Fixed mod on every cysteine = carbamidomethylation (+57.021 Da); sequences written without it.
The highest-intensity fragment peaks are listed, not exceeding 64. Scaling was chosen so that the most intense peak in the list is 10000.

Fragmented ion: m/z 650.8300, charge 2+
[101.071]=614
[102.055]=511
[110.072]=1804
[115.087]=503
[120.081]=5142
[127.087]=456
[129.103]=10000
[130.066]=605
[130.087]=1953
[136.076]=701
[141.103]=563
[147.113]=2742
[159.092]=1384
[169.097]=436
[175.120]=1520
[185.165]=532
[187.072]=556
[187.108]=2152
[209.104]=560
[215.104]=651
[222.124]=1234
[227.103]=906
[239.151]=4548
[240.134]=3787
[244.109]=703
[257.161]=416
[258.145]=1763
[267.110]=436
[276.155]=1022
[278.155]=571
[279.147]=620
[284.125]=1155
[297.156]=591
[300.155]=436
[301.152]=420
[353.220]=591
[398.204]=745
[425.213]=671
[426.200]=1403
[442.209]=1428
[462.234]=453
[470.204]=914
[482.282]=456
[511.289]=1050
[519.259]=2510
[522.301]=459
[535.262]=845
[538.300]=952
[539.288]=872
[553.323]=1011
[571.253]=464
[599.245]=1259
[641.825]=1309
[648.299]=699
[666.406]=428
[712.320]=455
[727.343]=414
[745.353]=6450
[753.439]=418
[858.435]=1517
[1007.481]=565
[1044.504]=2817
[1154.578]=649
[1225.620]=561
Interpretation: QKGELPEGWEK 0.99
Chemical formula: C58H89N15O19
Matched intensity: 66%
Bond coverage: 8 of 10
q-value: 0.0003
Protein match: Transketolase (NCU01328, F5HDV2)
Residues: 335-345
Species: Neurospora crassa
Precursor neutral mass: 1299.645 Da
Explained peaks: y1-H2O 129.103; y6 745.353; b2-H2O 239.151; b2-NH3 240.134; y9 1044.504; y1 147.113; y4 519.259; y1-NH3 130.087; y2-H2O 258.145; y7 858.435; b4-NH3 426.200; immonium W 159.092; parent-H2O++ 641.825; internal-PEGWE 599.245; internal-PEG 284.125; y2 276.155; b5-H2O 538.300; internal-PEGW 470.204; internal-PE 227.103; b5-NH3 539.288; internal-GW 244.109; y5 648.299; b4-H2O 425.213; y10-H2O 1154.578; a1 101.071; b3-NH3 297.156; internal-GE 187.072; immonium E 102.055; y3 462.234; internal-GEL 300.155; b2 257.161; y6-H2O 727.343

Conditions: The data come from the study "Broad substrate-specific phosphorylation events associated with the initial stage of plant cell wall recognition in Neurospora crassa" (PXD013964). The sample is from Neurospora crassa. Sample conditions: strain: FGSC 2489; genotype: wild type; medium: Vogel's salts, pre-grown on 2% sucrose; treatment: cellobiose; dose: 0.5%; time: 2 minute. Enzymatic digestion was performed using trypsin. Instrument of acquisition: Q Exactive.